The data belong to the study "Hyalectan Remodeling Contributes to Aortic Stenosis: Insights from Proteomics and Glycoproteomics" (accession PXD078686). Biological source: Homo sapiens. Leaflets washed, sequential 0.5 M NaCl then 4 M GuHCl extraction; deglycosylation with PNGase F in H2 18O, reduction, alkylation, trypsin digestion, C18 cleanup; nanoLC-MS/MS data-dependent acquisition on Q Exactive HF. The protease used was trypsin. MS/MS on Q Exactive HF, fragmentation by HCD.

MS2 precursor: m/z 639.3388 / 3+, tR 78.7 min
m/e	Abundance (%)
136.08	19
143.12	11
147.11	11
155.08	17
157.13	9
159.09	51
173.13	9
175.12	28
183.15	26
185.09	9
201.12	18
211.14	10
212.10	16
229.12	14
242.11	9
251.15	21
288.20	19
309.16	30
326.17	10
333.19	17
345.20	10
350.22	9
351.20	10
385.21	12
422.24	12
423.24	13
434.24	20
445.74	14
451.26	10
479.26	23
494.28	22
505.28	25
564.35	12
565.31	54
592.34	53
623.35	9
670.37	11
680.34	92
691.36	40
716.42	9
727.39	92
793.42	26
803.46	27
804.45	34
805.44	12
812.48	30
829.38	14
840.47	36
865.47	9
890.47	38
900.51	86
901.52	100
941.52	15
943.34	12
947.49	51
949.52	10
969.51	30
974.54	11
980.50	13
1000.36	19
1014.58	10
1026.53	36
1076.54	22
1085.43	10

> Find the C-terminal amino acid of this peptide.
Residue: arginine (R).

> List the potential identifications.
IRDVWGIEGPIDAAFTR [confident]

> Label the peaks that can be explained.
  155.08 internal-GP
  159.09 immonium W
  175.12 y1
  183.15 internal-PI-CO
  201.12 internal-ID-CO
  211.14 internal-PI
  229.12 internal-ID
  326.17 internal-PID
  385.21 b3
  423.24 y3
  445.74 y8(2+)
  494.28 y4
  565.31 y5
  670.37 b5
  680.34 y6
  727.39 b6
  793.42 y7
  812.48 a7
  840.47 b7
  890.47 y8
  941.52 a8
  947.49 y9
  969.51 b8
  1026.53 b9
  1076.54 y10